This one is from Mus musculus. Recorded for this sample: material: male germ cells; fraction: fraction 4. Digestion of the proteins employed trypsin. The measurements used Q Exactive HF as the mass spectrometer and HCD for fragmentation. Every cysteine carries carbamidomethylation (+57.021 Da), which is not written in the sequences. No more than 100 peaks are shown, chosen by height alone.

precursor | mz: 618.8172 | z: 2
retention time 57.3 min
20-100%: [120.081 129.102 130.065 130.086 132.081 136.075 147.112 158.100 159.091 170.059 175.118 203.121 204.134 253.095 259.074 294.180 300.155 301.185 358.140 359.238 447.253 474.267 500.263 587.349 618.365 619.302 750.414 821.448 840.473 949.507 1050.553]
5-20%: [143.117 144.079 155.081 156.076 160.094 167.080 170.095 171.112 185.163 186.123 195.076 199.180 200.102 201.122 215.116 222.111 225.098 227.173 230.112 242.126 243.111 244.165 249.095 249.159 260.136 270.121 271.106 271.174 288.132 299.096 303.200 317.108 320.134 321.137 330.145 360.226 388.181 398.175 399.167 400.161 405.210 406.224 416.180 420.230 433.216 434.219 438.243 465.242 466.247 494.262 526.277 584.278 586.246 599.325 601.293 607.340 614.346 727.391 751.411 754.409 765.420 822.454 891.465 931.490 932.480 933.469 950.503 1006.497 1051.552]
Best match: WTQAYIDAIR (0.99)
Molecular formula: C57H85N15O16
Calculated mass: 1235.6299 Da
Precursor error: -8.1 ppm
Cleavages seen: 8 of 9
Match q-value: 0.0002
Residues the ladder does not order: A8-I9
Fragment assignments:
175.12  y1
359.24  y3
474.27  y4
587.35  y5
294.18  y5++
750.41  y6
821.45  y7
949.51  y8
1050.55  y9
288.13  b2
271.17  y2-NH3
931.49  y8-H2O
932.48  y8-NH3
466.25  y8-H2O++
270.12  b2-H2O
399.17  b3-NH3
260.14  a2
300.16  internal IDA
136.08  Y immonium
159.09  W immonium
160.09  W immonium 13C
751.41  y6 13C
822.45  y7 13C
950.50  y8 13C
1051.55  y9 13C